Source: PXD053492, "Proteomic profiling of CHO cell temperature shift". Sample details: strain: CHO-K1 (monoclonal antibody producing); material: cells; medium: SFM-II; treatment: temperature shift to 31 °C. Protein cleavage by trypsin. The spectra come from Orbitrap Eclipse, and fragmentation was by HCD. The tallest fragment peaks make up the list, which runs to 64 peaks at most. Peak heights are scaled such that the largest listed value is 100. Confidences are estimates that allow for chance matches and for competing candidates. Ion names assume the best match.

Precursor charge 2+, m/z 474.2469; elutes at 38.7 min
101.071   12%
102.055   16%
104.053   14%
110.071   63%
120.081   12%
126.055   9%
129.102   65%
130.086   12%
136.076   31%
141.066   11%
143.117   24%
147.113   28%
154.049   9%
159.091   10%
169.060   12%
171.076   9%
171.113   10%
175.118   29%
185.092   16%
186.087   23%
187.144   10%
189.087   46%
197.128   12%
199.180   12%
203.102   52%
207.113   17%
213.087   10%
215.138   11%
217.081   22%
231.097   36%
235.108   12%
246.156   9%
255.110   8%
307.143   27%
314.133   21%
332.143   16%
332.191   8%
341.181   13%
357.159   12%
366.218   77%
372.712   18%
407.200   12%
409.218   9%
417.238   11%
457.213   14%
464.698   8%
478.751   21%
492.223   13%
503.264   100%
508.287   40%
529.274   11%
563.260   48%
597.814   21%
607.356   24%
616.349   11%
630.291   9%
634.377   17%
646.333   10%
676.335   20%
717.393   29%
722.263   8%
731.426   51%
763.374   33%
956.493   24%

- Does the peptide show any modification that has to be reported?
  Yes. Modification(s): carbamidomethylation on C7.

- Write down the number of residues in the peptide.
  8 residues in total.

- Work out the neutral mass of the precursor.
  Neutral mass: 946.479 Da; formula: (m/z − 1.00728) × 2.

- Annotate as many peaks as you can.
  147.113	y1 +K
307.143	y2 +C[Carbamidomethyl]
503.264	y4 +PV
616.349	y5 +I
717.393	y6 +T
231.097	b2 +TE
332.143	b3 +T
129.102	y1-H2O
130.086	y1-NH3
213.087	b2-H2O
314.133	b3-H2O
203.102	a2
357.159	int PVC[Carbamidomethyl]
102.055	immonium E

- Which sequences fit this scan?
  TETIPVC[Carbamidomethyl]K (confidence 99%)

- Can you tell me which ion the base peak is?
  m/z 503.264 is y4: the last 4 residues (PVCK), charge 1+.